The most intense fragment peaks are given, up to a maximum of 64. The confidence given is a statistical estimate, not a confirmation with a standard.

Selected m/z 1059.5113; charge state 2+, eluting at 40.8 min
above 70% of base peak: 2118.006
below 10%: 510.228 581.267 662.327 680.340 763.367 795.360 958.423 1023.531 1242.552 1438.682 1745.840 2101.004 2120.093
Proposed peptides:
#1 GSEVHAVDYHFLTPNEFR, probability 0.90
Matched intensity: 97%; Bonds covered: 10 of 17; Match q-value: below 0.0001; Taxon: Chryseobacterium nematophagum
Identified fragments:
662.327: y5
763.367: y6
1023.531: y8
1438.682: y11
1745.840: y14
510.228: b5
581.267: b6
680.340: b7
795.360: b8
958.423: b9
1242.552: b11
2118.006: precursor

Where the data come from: The sample derives from Chryseobacterium nematophagum. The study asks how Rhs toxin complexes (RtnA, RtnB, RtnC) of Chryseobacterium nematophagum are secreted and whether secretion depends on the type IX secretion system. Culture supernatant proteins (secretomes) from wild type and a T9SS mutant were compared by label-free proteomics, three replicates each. Sample details: material: culture supernatant (secreted proteins); time: overnight culture; extract: TCA precipitation. The proteins had been digested by trypsin. The peptides were measured on timsTOF HT.